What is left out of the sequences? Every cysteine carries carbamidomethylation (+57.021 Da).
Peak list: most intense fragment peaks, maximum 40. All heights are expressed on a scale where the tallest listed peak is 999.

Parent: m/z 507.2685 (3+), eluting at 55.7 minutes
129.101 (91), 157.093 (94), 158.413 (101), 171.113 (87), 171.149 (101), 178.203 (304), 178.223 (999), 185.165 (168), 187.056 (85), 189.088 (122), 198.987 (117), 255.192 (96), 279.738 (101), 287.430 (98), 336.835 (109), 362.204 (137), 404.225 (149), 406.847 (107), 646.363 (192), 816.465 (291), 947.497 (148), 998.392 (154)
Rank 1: DTVVGTMGLK[GG]ATGR
How sure: 90%
Modified residues: a diglycine remnant of ubiquitin on K10
Molecular formula: C62H110N20O22S
Calculated mass: 1518.7824 Da
Matched intensity: 23%
Bonds covered: 4 of 13
Protein match: NAD-dependent protein deacylase sirtuin-6 (SIRT6, Q8N6T7)
Protein's organism: Homo sapiens
Observed mass: 1518.784 Da
Peak identities: 189.09 a2, 404.23 y4, 646.36 y5, 816.47 y7, 947.50 y8

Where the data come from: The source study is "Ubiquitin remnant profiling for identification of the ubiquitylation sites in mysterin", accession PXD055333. The origin of the sample is Homo sapiens. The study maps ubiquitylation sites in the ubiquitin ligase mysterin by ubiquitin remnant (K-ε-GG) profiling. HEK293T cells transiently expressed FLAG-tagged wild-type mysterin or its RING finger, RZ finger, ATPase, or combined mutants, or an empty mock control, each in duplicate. Sample details: strain: HEK293T; material: cells; genotype: mysterin RING finger and RZ finger mutant (H4014N/H4509A) overexpression; extract: K-ε-GG ubiquitin remnant peptide enrichment. Enzyme: trypsin. Spectra were recorded on Orbitrap Fusion Lumos using HCD fragmentation.